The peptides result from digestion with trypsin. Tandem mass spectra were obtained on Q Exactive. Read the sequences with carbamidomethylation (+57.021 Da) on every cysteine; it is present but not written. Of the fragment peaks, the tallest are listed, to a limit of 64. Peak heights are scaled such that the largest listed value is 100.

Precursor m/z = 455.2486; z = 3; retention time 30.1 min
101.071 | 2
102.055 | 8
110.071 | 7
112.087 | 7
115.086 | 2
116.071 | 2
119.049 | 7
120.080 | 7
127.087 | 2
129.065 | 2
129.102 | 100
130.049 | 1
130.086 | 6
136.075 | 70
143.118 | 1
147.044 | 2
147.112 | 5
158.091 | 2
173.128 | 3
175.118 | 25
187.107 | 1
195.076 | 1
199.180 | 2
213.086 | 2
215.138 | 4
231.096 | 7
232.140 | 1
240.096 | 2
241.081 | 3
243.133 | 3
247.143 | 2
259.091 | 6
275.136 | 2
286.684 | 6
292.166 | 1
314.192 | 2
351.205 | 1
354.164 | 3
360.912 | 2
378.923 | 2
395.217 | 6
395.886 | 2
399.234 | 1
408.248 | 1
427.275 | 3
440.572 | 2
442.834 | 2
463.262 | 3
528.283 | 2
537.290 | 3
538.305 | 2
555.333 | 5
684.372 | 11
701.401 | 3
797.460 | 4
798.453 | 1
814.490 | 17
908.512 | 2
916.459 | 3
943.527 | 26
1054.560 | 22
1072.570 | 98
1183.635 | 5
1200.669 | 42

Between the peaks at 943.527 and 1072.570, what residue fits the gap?
Peak-to-peak difference 129.043; matches glutamate (E), residue mass 129.043.

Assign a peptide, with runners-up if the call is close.
YKEELEQLRR (99%)

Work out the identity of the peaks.
m/z 101.071: Imm-Q
m/z 102.055: Imm-E
m/z 112.087: Imm-R-NH3
m/z 136.075: Imm-Y
m/z 158.091: y1-NH3
m/z 175.118: y1
m/z 215.138: internal EL-CO
m/z 231.096: internal EE-CO
m/z 241.081: internal EE-H2O
m/z 243.133: internal EL
m/z 259.091: internal EE
m/z 275.136: b2-NH3
m/z 286.684: y4++
m/z 292.166: b2
m/z 314.192: y2-NH3
m/z 351.205: y5++
m/z 399.234: y6-NH3++
m/z 427.275: y3-NH3
m/z 463.262: y7-H2O++
m/z 555.333: y4-NH3
m/z 684.372: y5-NH3
m/z 701.401: y5
m/z 797.460: y6-NH3
m/z 814.490: y6
m/z 943.527: y7
m/z 1054.560: y8-H2O
m/z 1072.570: y8
m/z 1183.635: y9-NH3
m/z 1200.669: y9

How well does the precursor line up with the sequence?
Calculated m/z: 455.2491; error: -1.2 ppm.

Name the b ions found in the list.
b2.